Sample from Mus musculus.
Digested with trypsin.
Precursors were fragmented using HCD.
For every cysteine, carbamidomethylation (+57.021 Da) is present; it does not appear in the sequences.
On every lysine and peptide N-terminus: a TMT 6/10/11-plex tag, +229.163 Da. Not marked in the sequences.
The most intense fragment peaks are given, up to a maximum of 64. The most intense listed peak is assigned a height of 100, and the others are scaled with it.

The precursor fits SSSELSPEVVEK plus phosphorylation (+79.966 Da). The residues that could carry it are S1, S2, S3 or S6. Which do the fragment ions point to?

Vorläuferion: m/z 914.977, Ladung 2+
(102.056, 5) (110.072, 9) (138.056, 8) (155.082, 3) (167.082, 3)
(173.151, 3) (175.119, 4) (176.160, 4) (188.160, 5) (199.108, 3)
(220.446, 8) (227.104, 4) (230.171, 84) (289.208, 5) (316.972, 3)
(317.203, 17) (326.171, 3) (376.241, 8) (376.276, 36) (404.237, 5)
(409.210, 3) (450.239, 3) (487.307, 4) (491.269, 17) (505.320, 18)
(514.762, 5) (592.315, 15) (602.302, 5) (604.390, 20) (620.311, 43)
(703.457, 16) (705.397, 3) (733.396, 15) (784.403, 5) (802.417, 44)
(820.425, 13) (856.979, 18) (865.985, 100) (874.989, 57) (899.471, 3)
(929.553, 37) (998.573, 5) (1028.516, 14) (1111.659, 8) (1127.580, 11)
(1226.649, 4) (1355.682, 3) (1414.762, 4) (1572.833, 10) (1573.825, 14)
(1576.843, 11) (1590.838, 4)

Putting the modification on S6 matches b3 at 491.269, b4 at 620.311 and b5 at 733.396; putting it on S3 does not. The fragment evidence, b3 at 491.269, b4 at 620.311 and b5 at 733.396, agrees with S6 but not with S2. What is seen for b1 at 317.203, b3 at 491.269 and b4 at 620.311 fits S6 and does not fit S1. Answer: S6 (SSSELS[+79.9663]PEVVEK).

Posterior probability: 99%
Marked peaks: 376.276 y1 | 505.320 y2 | 604.390 y3 | 703.457 y4 | 929.553 y6 | 317.203 b1 | 404.237 b2 | 491.269 b3 | 620.311 b4 | 733.396 b5 | 487.307 y2-H2O | 998.573 y7-H3PO4 | 1111.659 y8-H3PO4 | 1414.762 y11-H3PO4 | 602.302 b4-H2O | 802.417 b6-H3PO4 | 899.471 b7-H3PO4 | 1028.516 b8-H3PO4 | 1127.580 b9-H3PO4 | 1226.649 b10-H3PO4 | 1355.682 b11-H3PO4 | 289.208 a1 | 376.241 a2 | 592.315 a4 | 705.397 a5 | 865.985 precursor-H3PO4 2+ | 199.108 PE-CO internal | 227.104 PE internal | 326.171 PEV internal | 102.056 Imm-E | 230.171 tag ion